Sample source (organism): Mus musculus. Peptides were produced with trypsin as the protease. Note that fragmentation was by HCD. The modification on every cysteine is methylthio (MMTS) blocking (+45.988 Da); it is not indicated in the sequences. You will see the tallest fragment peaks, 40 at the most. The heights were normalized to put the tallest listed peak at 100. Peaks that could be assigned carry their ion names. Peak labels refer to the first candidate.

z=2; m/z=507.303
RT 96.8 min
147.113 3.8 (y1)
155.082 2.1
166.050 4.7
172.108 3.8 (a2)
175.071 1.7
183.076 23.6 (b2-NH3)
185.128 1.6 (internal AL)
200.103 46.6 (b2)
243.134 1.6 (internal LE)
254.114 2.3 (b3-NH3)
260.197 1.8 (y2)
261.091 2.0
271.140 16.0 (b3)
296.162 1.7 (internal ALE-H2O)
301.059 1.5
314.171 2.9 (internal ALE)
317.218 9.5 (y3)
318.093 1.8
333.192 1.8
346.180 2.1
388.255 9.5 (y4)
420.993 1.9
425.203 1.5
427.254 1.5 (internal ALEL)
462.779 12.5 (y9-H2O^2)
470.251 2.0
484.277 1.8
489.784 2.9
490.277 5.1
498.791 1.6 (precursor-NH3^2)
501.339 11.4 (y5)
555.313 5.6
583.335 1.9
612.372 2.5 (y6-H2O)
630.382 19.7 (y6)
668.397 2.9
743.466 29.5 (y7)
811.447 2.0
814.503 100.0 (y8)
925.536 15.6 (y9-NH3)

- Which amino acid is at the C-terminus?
  Lysine, i.e. K.

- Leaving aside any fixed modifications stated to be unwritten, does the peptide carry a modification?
  Nope.

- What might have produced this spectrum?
  AQALELAGLK (99%)

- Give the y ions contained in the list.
  y1, y2, y3, y4, y5, y6, y7 and y8.

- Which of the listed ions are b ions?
  b2 and b3.

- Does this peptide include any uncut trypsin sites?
  Missed sites: 0.

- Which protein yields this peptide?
  Proliferation marker protein Ki-67 (Mki67, E9PVX6), residues 2734 to 2743.